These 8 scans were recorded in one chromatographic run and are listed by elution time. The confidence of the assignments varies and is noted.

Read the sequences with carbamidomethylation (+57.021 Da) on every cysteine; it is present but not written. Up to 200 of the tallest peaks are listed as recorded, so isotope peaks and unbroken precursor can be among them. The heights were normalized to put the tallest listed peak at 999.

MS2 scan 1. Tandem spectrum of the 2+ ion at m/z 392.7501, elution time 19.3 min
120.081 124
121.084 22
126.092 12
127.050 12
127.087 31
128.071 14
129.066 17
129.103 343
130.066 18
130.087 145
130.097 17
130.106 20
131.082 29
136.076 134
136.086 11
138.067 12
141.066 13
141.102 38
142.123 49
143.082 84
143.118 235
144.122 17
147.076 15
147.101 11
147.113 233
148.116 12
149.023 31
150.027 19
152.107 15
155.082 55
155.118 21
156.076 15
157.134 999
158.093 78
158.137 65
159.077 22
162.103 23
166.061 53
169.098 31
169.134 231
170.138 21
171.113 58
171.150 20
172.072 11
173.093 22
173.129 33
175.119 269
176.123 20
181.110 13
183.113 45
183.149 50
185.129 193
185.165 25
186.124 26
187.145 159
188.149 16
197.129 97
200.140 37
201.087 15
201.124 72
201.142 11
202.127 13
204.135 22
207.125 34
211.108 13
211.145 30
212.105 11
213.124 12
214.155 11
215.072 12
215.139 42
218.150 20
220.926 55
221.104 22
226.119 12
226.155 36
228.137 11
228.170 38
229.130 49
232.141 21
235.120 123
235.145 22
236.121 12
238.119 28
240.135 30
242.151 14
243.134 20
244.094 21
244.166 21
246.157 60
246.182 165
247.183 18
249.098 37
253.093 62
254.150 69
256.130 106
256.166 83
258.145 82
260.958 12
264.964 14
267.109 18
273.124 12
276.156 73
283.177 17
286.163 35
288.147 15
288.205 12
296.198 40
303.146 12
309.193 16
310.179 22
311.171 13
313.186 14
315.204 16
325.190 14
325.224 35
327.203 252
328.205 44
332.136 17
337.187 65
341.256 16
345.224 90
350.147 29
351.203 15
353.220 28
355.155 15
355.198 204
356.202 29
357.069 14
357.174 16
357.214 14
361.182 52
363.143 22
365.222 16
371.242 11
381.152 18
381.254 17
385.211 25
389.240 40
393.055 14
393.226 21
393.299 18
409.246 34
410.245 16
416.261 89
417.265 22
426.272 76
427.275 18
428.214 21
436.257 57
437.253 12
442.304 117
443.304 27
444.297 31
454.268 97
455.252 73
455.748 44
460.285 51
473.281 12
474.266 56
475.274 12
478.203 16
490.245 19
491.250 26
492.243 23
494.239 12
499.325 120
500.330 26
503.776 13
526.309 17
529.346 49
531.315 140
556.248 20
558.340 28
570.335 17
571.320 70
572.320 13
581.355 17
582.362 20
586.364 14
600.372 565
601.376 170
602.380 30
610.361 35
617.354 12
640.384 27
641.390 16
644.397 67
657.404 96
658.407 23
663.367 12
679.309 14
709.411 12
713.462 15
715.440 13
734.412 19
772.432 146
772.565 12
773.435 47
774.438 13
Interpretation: AITGPVVK
Probability: 70%
Peak identities:
y1+ 147.11
y2+ 246.18
y4+ 442.30
y5+ 499.33
y6+ 600.37
y7+ 713.46
b2+ 185.13
y1-H2O+ 129.10
y1-NH3+ 130.09
y2-H2O+ 228.17
y6-H2O+ 582.36
b4-H2O+ 325.19
a2+ 157.13
internal TGP-H2O 238.12
internal GPV 254.15
internal TGP 256.13
internal PVV 296.20
internal GPVV 353.22
internal TGPV 355.20
y1+ iso1 148.12
a2+ iso1 158.14
y2+ iso1 247.18
internal TGPV iso1 356.20
y4+ iso1 443.30
y5+ iso1 500.33
y6+ iso1 601.38
y6+ iso2 602.38

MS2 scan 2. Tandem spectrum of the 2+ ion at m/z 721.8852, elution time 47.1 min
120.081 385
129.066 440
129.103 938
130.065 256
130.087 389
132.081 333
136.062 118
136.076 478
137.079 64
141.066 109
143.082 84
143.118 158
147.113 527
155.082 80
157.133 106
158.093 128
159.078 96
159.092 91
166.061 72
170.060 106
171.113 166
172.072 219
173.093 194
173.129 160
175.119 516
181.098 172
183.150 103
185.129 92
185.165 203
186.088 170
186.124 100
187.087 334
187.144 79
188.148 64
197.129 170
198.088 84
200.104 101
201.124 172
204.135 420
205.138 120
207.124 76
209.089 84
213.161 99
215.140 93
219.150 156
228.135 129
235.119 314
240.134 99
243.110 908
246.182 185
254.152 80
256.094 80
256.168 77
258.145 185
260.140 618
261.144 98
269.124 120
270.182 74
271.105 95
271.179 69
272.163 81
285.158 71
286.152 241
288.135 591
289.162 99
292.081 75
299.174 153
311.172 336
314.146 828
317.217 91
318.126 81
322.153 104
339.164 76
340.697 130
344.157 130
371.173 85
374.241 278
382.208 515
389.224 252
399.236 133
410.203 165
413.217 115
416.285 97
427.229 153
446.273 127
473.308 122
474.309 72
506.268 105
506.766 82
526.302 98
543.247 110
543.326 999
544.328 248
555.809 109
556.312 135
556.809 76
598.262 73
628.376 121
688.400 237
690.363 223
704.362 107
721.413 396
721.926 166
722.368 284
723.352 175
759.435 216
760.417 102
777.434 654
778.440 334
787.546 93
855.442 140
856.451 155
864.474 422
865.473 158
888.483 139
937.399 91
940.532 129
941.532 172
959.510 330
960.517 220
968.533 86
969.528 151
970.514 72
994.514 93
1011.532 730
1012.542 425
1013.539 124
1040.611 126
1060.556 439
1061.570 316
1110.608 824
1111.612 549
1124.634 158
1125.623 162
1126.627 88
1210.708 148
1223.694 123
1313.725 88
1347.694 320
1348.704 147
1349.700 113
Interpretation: not identified

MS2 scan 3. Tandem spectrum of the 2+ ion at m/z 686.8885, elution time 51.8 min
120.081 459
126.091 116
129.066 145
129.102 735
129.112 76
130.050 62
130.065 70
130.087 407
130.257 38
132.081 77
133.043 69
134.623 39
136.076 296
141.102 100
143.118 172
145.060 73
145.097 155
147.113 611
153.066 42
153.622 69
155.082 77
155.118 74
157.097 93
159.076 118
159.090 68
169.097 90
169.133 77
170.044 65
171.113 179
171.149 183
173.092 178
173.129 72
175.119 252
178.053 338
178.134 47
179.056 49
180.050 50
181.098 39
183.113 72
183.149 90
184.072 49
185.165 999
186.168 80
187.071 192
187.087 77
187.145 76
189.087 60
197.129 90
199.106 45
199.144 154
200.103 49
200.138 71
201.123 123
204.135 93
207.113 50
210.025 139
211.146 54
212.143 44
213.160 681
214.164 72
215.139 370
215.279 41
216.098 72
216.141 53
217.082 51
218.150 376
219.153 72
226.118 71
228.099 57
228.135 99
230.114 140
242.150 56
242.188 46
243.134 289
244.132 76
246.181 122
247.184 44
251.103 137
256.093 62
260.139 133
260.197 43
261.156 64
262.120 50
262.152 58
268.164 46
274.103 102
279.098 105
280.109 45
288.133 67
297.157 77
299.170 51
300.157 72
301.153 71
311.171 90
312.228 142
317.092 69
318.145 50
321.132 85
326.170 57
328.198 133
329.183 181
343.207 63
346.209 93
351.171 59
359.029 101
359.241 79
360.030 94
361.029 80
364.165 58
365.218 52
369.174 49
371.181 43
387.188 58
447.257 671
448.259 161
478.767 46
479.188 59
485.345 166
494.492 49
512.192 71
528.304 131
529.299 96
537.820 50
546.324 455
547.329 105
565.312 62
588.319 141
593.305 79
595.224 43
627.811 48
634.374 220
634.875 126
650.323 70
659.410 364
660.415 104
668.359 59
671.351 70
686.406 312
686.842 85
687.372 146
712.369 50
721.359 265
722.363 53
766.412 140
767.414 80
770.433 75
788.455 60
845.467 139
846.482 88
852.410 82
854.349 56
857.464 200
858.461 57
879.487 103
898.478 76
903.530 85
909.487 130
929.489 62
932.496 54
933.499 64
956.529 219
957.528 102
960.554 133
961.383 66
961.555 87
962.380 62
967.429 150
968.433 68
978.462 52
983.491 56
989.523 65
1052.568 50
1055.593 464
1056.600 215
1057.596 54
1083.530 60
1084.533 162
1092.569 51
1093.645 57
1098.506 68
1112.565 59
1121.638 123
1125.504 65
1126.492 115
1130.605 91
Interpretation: not identified

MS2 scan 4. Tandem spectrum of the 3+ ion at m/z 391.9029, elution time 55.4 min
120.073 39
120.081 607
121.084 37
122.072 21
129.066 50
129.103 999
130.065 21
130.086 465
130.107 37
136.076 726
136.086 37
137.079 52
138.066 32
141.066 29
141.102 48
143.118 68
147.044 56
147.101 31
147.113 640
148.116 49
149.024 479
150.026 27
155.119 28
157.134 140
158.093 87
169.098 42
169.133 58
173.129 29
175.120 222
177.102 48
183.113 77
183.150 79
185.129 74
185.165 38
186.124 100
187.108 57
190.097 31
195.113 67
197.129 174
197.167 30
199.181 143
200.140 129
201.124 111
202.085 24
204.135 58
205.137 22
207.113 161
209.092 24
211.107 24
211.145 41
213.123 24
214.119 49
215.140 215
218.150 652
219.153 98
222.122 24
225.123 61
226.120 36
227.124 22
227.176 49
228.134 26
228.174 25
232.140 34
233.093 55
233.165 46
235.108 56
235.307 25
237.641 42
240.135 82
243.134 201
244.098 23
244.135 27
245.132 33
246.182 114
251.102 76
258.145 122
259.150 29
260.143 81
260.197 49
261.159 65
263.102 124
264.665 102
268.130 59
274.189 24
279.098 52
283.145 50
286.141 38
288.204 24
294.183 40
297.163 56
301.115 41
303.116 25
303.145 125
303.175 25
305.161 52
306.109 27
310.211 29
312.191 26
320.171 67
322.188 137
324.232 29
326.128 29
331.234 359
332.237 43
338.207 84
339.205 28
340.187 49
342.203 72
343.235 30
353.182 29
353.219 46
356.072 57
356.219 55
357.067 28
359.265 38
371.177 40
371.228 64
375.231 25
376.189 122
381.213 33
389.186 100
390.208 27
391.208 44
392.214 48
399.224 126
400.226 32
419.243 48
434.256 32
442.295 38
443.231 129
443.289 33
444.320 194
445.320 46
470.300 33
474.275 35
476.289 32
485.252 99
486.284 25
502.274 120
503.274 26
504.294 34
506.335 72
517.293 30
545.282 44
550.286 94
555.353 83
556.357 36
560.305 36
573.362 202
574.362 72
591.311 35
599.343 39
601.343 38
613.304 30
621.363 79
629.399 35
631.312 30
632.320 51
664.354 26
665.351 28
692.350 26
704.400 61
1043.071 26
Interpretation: MKELVEIIAK
Probability: 98%
Modified residues: none; Calculated mass: 1172.6839 Da; Precursor mass error: +2.5 ppm; Bonds covered: 8 of 9; Residues the ladder does not order: M1-K2
Peak identities:
y1+ 147.11
y2+ 218.15
y3+ 331.23
y4+ 444.32
y5+ 573.36
b2+ 260.14
b3+ 389.19
b4+ 502.27
b5+ 601.34
y1-H2O+ 129.10
y1-NH3+ 130.09
y2-H2O+ 200.14
y2-NH3+ 201.12
y5-H2O+ 555.35
b3-H2O+ 371.18
a4+ 474.28
internal EII-H2O 338.21
internal ELV 342.20
internal KEL-H2O 353.22
internal EII 356.22
internal KEL 371.23
internal KELV 470.30
y1-H2O+ iso1 130.11
y1+ iso1 148.12
y2+ iso1 219.15
y3+ iso1 332.24
y4+ iso1 445.32
b4+ iso1 503.27
y5-H2O+ iso1 556.36
y5+ iso1 574.36

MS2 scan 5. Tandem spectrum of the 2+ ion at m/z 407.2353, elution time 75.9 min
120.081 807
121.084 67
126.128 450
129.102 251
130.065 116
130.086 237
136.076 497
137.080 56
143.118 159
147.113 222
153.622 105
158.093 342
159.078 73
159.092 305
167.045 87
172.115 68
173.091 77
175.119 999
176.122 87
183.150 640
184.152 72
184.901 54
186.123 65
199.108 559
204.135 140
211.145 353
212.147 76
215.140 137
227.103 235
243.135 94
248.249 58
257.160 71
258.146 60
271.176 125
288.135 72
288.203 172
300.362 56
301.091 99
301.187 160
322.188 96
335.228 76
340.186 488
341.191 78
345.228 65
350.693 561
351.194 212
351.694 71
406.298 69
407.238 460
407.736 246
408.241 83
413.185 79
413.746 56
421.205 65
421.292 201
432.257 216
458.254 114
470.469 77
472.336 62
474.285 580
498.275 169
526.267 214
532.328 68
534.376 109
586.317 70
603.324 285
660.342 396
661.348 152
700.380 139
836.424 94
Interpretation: not identified

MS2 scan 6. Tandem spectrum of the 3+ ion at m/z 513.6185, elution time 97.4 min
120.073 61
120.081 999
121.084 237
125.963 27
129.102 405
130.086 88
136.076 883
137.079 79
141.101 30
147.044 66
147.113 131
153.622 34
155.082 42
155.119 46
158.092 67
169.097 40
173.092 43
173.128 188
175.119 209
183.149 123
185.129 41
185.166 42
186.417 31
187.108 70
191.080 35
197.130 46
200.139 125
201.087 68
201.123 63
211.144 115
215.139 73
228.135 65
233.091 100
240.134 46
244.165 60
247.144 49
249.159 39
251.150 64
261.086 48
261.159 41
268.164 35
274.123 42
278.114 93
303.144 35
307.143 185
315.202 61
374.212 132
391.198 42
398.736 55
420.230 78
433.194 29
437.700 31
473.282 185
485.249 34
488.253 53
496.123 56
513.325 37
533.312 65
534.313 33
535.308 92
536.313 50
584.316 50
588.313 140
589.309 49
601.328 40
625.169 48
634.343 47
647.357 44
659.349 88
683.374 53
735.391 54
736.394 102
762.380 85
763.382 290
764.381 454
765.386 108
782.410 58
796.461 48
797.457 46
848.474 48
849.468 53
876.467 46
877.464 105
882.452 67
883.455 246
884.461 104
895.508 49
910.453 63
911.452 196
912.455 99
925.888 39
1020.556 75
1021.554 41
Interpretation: YNLKPLYNLICK
Probability: 99%
Modified residues: only the fixed ones; Calculated mass: 1537.8327 Da; Precursor mass error: +0.6 ppm; Bonds covered: 8 of 11; Residues the ladder does not order: Y1-N2, P5-Y7
Peak identities:
y1+ 147.11
y2+ 307.14
y3+ 420.23
y4+ 533.31
y5+ 647.36
y8+ 1020.56
b2+ 278.11
b3+ 391.20
y1-H2O+ 129.10
y1-NH3+ 130.09
b2-NH3+ 261.09
internal PLYN 488.25
imm. Y 136.08
imm. Y iso1 137.08
y4+ iso1 534.31
y8+ iso1 1021.55

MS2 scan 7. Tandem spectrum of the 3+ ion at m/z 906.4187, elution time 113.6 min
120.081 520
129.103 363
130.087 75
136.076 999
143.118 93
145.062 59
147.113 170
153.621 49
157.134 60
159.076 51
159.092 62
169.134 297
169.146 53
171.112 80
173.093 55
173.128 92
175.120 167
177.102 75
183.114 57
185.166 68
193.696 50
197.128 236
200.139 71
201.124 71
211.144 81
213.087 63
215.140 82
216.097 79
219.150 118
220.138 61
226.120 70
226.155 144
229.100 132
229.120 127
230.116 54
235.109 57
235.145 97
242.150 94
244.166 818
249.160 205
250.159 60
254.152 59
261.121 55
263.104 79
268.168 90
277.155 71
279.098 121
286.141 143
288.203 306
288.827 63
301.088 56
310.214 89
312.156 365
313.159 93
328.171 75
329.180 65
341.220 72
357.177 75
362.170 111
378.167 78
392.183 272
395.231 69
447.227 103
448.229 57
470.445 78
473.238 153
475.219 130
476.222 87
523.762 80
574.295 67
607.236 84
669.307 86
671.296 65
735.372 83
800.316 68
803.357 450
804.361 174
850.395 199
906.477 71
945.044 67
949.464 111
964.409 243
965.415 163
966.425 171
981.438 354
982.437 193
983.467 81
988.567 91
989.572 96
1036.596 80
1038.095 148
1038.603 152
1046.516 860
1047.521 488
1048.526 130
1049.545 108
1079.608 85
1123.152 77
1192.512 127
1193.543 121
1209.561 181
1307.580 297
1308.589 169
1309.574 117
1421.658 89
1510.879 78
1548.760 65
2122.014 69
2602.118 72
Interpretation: LYDFINDNPMVEGYPVDYVNDPK
Probability: 90%
Modified residues: none; Calculated mass: 2716.2367 Da; Precursor mass error: -0.9 ppm; Bonds covered: 9 of 22; Residues the ladder does not order: L1-Y2, F4-Y14, Y18-V19, N20-D21
Peak identities:
y1+ 147.11
y2+ 244.17
y4+ 473.24
y6+ 735.37
y7+ 850.40
y8+ 949.46
y9+ 1046.52
y9++ 523.76
b2+ 277.16
b3+ 392.18
y1-H2O+ 129.10
y1-NH3+ 130.09
y2-H2O+ 226.16
a2+ 249.16
internal VEG 286.14
internal PVD 312.16
internal PMV 328.17
internal VDY 378.17
internal YPVD 475.22
imm. F 120.08
imm. Y 136.08
internal PVD iso1 313.16
internal YPVD iso1 476.22
y9+ iso1 1047.52
y9+ iso2 1048.53

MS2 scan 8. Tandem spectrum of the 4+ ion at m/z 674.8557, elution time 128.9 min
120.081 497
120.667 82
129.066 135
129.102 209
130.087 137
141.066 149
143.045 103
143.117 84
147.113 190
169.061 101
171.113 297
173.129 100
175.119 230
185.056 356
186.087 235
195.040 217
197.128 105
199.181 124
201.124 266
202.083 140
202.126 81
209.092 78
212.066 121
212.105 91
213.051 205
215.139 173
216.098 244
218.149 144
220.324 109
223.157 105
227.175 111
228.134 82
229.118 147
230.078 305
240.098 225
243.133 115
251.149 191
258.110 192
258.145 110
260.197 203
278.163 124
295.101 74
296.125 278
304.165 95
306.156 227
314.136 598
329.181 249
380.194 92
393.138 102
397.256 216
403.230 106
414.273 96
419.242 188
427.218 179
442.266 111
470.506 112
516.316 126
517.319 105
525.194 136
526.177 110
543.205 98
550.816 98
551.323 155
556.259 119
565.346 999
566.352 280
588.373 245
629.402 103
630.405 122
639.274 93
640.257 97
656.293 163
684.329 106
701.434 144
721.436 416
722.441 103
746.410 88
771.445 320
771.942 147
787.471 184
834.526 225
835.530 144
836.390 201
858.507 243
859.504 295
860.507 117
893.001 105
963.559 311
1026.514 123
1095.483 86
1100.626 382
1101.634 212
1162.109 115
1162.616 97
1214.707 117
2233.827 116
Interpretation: DNPTDLEQEITNIIHEIGVPAHIK
Probability: 99%
Modified residues: none; Calculated mass: 2695.3817 Da; Precursor mass error: +4.4 ppm; Bonds covered: 12 of 23; Residues the ladder does not order: D1-N2, P3-D5, E7-I10, T11-I14, G18-V19, P20-A21
Peak identities:
y1+ 147.11
y2+ 260.20
y3+ 397.26
y5+ 565.35
y7+ 721.44
y8+ 834.53
y9+ 963.56
y10+ 1100.63
y10++ 550.82
y14++ 771.45
b2+ 230.08
b5+ 543.21
b6+ 656.29
y1-H2O+ 129.10
y1-NH3+ 130.09
b2-H2O+ 212.07
b2-NH3+ 213.05
b5-H2O+ 525.19
b5-NH3+ 526.18
a2+ 202.08
internal PTD-H2O 296.13
internal PAH 306.16
internal PTD 314.14
internal ITN 329.18
internal IHE 380.19
internal PAHI 419.24
internal PTDL 427.22
internal ITNI 442.27
internal PTDLE 556.26
y5+ iso1 566.35
y7+ iso1 722.44
y14++ iso1 771.94
y8+ iso1 835.53
y10+ iso1 1101.63

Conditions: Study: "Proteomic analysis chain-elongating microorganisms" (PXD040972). Cell pellets lysed by bead beating in TEAB/NaDOC/B-PER, TCA precipitation, reduction, alkylation, trypsin digestion, HLB SPE; nanoLC C18 (EASY-nLC 1200) with Q Exactive Plus Orbitrap, DDA top 10, label-free quantification. Sample details: organism: Clostridium kluyveri-dominated enrichment culture; material: cell pellet; medium: mineral medium. The protease used was trypsin. Acquired with HCD fragmentation.